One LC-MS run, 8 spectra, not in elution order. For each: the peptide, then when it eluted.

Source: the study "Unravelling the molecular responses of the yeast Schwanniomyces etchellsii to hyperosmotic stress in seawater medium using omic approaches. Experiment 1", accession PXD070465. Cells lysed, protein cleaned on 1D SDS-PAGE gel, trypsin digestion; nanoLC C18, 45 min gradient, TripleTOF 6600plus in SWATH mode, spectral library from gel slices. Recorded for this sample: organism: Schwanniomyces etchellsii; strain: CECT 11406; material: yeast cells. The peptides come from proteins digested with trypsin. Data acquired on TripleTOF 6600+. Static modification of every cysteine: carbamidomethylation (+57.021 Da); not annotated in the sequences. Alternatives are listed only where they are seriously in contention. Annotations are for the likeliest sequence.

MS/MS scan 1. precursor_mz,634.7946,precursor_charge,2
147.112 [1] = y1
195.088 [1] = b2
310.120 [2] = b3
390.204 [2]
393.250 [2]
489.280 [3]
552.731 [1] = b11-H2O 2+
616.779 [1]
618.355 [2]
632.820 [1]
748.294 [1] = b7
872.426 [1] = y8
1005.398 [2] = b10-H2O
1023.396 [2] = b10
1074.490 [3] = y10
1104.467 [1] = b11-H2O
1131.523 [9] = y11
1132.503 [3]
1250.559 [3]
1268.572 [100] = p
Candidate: HGDSTYSSSTVK, 90%
RT: 4.3 min

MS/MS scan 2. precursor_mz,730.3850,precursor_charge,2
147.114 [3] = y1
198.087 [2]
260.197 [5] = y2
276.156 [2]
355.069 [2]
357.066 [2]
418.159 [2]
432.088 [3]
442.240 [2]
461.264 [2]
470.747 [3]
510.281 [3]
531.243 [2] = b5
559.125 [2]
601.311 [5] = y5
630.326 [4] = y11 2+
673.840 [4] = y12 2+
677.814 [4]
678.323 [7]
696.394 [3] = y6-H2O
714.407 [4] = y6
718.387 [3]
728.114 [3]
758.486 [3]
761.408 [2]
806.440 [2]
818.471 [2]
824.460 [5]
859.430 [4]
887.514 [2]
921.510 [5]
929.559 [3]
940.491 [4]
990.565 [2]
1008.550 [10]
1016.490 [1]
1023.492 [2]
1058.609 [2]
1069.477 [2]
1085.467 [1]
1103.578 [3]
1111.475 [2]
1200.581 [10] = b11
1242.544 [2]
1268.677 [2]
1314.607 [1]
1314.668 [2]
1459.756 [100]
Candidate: ISSNESKLPEDIK, 99%
RT: 11.0 min

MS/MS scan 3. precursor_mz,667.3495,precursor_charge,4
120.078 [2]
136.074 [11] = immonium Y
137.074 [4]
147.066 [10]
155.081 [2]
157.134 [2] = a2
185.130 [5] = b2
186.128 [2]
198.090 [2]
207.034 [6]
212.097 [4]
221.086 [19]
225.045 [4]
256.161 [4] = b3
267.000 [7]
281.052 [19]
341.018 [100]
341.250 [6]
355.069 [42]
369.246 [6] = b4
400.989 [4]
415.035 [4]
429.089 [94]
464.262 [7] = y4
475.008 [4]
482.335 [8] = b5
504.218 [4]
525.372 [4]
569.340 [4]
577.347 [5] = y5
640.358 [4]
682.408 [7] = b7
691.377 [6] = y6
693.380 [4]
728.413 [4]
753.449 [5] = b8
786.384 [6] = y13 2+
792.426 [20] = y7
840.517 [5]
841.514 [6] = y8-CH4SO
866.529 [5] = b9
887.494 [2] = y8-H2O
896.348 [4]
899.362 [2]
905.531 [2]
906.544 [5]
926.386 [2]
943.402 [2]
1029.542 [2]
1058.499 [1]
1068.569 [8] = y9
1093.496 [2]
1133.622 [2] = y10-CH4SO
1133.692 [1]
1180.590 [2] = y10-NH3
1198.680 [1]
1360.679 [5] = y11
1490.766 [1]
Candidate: LAALIAEALNDPNYEYLTNLGM[Oxidation]LK, 99%
RT: 40.1 min

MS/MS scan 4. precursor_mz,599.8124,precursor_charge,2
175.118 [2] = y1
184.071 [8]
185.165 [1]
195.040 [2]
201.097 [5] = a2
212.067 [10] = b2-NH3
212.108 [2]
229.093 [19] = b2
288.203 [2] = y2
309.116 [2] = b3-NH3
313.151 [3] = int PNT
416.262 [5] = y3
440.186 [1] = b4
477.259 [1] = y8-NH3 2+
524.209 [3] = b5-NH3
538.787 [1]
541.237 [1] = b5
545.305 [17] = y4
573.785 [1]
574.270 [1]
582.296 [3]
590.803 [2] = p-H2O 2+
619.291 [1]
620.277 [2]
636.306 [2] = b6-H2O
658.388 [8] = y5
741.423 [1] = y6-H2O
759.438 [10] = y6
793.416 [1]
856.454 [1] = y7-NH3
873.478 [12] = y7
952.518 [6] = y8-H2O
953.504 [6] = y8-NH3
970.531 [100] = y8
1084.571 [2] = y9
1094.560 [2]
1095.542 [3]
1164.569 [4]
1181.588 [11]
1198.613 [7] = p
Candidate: NNPNTIEQLR, 99%
RT: 12.4 min

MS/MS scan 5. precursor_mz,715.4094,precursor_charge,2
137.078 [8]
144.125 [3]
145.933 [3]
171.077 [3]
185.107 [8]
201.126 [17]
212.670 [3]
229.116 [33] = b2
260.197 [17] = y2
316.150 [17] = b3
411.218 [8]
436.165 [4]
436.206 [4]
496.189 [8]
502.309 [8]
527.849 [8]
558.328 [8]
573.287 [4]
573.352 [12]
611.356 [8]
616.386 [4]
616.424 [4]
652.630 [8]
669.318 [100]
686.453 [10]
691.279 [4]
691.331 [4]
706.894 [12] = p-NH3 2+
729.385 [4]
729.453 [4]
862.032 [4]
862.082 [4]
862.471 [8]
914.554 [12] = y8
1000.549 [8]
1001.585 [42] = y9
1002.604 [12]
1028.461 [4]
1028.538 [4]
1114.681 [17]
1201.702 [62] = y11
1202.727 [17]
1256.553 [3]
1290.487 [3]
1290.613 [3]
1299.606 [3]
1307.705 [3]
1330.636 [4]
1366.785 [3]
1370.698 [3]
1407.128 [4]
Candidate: VESLSDLLAEIIK, 99%
RT: 44.6 min

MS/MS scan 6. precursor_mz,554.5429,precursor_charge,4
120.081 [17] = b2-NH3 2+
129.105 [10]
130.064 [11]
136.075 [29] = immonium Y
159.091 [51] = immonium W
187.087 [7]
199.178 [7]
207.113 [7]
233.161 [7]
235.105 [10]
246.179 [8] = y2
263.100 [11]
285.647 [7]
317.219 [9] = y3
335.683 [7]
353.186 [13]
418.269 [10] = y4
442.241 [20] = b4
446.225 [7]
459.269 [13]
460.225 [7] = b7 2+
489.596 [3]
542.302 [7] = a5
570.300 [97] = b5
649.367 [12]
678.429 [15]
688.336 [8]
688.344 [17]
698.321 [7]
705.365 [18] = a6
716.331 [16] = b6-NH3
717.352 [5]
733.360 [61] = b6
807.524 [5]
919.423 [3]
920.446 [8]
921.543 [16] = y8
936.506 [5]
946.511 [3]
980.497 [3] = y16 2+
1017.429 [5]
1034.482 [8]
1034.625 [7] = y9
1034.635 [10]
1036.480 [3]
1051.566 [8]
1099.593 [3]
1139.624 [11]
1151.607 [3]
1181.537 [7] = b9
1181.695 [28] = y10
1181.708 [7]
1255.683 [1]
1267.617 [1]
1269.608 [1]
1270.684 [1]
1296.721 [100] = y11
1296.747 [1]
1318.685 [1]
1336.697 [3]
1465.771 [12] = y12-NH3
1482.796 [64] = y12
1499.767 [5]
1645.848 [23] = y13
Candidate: VRGEQYWDFIDKFITAVK, 99%
RT: 38.5 min

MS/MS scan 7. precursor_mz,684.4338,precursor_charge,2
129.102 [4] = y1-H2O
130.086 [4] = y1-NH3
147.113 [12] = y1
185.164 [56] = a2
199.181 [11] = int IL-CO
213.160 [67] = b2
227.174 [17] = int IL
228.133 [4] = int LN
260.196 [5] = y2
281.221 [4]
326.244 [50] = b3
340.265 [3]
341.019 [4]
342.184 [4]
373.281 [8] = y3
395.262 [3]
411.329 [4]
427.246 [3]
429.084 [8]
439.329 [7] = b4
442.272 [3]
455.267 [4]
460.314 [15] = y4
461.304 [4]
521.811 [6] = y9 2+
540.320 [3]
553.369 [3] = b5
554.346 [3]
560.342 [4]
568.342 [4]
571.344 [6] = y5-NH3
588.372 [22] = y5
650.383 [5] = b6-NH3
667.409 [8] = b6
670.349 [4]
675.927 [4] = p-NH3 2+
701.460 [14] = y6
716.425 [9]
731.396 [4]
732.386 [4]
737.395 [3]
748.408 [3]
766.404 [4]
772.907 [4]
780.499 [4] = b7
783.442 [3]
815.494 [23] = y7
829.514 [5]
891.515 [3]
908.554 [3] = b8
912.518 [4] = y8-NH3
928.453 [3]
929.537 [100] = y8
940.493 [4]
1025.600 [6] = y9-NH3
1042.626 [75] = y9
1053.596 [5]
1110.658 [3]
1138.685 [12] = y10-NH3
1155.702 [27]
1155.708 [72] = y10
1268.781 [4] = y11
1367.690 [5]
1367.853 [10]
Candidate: VILLNNLQSLIK, 99%
RT: 34.4 min

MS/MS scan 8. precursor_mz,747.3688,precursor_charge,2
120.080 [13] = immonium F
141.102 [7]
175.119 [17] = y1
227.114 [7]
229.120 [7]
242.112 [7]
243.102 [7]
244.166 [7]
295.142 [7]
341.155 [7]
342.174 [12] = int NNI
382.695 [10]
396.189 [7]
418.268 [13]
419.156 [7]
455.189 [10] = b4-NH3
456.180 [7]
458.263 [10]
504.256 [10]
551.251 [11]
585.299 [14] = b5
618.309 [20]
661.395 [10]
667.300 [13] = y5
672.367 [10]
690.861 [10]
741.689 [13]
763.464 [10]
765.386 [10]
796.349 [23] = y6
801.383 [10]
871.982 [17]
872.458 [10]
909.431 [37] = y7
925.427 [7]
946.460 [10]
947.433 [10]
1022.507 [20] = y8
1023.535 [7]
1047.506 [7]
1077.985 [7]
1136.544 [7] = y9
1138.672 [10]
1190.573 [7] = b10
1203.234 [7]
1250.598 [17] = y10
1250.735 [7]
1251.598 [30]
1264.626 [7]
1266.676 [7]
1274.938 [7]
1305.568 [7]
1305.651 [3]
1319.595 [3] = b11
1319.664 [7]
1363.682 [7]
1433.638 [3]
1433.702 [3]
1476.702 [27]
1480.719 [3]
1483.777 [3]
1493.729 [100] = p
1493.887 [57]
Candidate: DKNNIIEEFSER, 99%
RT: 22.3 min